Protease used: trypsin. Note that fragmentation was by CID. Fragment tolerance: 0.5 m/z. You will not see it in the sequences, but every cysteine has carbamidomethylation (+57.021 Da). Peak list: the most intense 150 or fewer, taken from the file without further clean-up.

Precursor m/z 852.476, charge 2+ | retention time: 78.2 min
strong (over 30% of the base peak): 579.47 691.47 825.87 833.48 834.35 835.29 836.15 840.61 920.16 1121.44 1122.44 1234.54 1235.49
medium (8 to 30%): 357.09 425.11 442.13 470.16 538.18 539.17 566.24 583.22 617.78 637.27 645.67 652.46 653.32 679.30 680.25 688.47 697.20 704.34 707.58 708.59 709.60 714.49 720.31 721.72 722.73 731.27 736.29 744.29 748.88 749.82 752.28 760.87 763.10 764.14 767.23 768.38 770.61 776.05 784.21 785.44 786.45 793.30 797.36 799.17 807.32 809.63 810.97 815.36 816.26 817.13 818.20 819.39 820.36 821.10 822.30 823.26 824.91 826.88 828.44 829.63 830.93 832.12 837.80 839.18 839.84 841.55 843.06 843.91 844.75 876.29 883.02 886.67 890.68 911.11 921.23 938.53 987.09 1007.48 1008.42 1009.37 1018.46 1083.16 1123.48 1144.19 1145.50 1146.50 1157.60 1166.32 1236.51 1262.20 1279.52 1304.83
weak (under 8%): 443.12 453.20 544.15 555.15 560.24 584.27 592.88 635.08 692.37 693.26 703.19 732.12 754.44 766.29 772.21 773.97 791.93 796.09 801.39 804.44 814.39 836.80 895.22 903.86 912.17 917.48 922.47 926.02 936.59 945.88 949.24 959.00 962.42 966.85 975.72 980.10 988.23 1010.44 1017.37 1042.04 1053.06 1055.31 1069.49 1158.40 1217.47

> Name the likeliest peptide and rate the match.
LENIINSSPVVLFMK (99%)

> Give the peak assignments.
y3 at 425.11; y4 at 538.18; y5 at 637.27; y6 at 736.29; y7 at 833.48; y9 at 1007.48; y10 at 1121.44; y11 at 1234.54; b3 at 357.09; b4 at 470.16; b5 at 583.22; b6 at 697.20; b7 at 784.21; b12 at 1279.52; y11-NH3 at 1217.47; b4-NH3 at 453.20; b5-NH3 at 566.24; b6-H2O at 679.30; b6-NH3 at 680.25; b7-H2O at 766.29; a4 at 442.13; a5 at 555.15; y4 13C at 539.17; b5 13C at 584.27; y9 13C at 1008.42; y11 13C at 1235.49

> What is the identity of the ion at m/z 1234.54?
It is y11 at m/z 1234.54: the last 11 residues (INSSPVVLFMK), charge 1+.

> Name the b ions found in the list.
b3, b4, b5, b6, b7 and b12.